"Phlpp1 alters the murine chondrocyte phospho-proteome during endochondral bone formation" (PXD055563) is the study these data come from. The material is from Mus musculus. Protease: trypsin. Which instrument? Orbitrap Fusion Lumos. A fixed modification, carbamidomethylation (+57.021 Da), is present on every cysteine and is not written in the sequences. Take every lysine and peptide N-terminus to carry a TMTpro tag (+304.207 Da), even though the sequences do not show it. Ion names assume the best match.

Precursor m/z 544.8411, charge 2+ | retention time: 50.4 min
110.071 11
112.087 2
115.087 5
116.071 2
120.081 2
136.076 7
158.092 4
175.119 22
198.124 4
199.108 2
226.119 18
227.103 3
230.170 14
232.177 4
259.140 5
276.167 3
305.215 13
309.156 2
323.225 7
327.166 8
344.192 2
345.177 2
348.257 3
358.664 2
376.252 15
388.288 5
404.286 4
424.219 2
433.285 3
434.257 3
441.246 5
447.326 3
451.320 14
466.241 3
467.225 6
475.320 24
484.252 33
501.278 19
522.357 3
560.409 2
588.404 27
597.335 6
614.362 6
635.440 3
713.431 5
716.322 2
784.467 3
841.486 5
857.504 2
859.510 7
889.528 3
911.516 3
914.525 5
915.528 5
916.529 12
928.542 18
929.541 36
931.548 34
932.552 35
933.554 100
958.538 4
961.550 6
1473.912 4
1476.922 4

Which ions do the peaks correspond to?
y1 +R (175.119) | y2 +T (276.167) | y4 +PQ (501.278) | y5 +L (614.362) | y6 +V (713.431) | b1 +A (376.252) | b2 +V (475.320) | b3 +L (588.404) | y1-NH3 (158.092) | y2-NH3 (259.140) | y4-NH3 (484.252) | y5-NH3 (597.335) | a1 (348.257) | a2 (447.326) | a3 (560.409) | PQT-H2O internal (309.156) | PQT internal (327.166) | immonium R-NH3 (112.087) | tag ion (305.215)

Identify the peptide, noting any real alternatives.
  AVLPQTR - 95%

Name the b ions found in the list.
b1, b2 and b3.

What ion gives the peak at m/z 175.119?
m/z 175.119 is due to y1, that is, the last residue (R), charge 1+.

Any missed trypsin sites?
No, none.

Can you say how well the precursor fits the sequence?
The theoretical m/z is 544.8410, which gives an error of +0.2 ppm.